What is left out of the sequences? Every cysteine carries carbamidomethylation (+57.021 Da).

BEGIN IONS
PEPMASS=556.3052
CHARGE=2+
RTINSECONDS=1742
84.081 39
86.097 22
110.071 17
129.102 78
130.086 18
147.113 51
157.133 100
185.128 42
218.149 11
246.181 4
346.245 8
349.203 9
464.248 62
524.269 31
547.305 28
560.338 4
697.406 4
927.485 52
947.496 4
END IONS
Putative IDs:
1. AITEHVDKAK	moderate, 75%
2. ALTEHVDKAK	very low, 15%
Precursor neutral mass: 1110.596 Da
Fragment ions for the first candidate: imm(K-NH3) (84.081), imm(L/I) (86.097), imm(H) (110.071), y1-H2O (129.102), y1-NH3 (130.086), y1 (147.113), a2 (157.133), b2 (185.128), y2 (218.149), y3 (346.245), y6 2+ (349.203), y8 2+ (464.248), precursor-H2O 2+ (547.305), y5 (560.338), y6 (697.406), y8 (927.485), b9-H2O (947.496)

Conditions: The sample derives from Pseudomonas putida KT2440. Enzyme used for proteolysis: trypsin. Tandem mass spectra were obtained on LTQ Orbitrap XL.